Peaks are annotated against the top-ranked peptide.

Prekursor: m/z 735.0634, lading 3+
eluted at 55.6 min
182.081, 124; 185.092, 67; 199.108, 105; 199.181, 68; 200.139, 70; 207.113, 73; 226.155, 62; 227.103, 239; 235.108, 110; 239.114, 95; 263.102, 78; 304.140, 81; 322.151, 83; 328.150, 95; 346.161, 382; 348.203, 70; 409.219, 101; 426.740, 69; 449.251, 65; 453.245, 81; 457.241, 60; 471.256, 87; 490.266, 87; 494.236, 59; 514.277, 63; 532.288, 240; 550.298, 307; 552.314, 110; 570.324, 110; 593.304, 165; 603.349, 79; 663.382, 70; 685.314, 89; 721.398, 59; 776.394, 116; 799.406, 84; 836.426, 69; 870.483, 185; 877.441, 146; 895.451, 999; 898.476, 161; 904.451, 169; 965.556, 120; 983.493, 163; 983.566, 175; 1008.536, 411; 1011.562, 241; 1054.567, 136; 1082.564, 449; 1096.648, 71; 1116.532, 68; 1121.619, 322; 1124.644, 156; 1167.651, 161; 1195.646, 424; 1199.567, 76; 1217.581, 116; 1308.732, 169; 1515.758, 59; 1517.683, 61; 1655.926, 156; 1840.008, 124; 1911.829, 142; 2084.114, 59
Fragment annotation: y(3) (346.161) | y(6) (685.314) | y(8) (895.451) | y(9) (1008.536) | y(10) (1121.619) | b(2) (185.092) | b(3) (322.151) | b(5) (494.236) | b(6) (593.304) | b(7) (721.398) | b(8) (836.426) | b(9) (983.493) | b(10) (1082.564) | b(11) (1195.646) | b(12) (1308.732) | b(15) (1655.926) | b(19) (2084.114) | y(3)-H2O (328.150) | y(8)-H2O (877.441) | b(3)-H2O (304.140) | b(16)-NH3++ (870.483) | b(17)-H2O (1840.008) | a(10) (1054.567) | a(11) (1167.651) | int(TP) (199.108) | int(PE) (227.103) | int(DF-CO) (235.108) | int(HT) (239.114) | int(DF) (263.102) | int(PLH) (348.203) | int(HTAV) (409.219) | int(PLHT) (449.251) | int(LHTT) (453.245) | int(VKDF) (490.266) | int(PLHTT) (550.298)
Rank 1: SPHTAVKDFVIIPLHTTPET
Confidence in the match: 99%
Calculated monoisotopic mass: 2202.1685 Da
Mass error: -0.0 ppm
Matched intensity: 67%
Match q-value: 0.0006
From protein: Deoxyribonuclease gamma (DNASE1L3, Q13609)
Position in protein: 141-160
Neutral mass: 2202.168 Da
Stretches of unproven order: S1-P2, T4-A5, P13-L14, P18-E19

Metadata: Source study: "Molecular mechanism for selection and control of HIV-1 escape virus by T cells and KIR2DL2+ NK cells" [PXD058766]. The study's record names Homo sapiens and Human immunodeficiency virus 1. The sample: strain: CD4.221-C*12:02; material: B lymphoblastoid cells; treatment: HIV-1 NL4-3 PolV472A infection; genotype: virus Pol V472A mutant; time: 3 days post infection; extract: HLA class I peptides (W6/32 immunoprecipitation); fraction: even fraction pool. A protease was not used on the sample before the peptides were measured. Data acquired on Q Exactive HF.